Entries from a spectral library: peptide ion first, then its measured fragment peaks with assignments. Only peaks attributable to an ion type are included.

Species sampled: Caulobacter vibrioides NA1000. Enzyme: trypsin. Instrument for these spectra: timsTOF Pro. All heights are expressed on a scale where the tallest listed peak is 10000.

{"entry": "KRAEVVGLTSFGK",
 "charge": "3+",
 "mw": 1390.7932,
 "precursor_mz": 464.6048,
 "mzs": [243.147, 351.200, 438.231, 485.284, 539.281, 584.350, 655.425, 683.423, 709.388, 740.436, 808.464],
 "intensities": [979, 1958, 2069, 6470, 5898, 7607, 3433, 1078, 10000, 1499, 1028],
 "ann": ["b4²⁺", "y3", "y4", "b4", "y5", "b5", "a6", "b6", "y7", "b7", "y8"]}
Probability: 0.99

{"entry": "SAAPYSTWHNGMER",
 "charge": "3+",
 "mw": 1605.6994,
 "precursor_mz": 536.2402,
 "mzs": [332.157, 372.165, 492.224, 515.729, 606.268, 708.285, 743.325, 929.400, 1117.482, 1280.550, 1377.599, 1448.624],
 "intensities": [484, 484, 1141, 524, 5187, 484, 2154, 1969, 4806, 4143, 10000, 1764],
 "ann": ["internal APY", "y6²⁺", "y4", "y8²⁺", "y5", "b13-NH3²⁺", "y6", "y7", "y9", "y10", "y11", "y12"]}
Probability: 0.99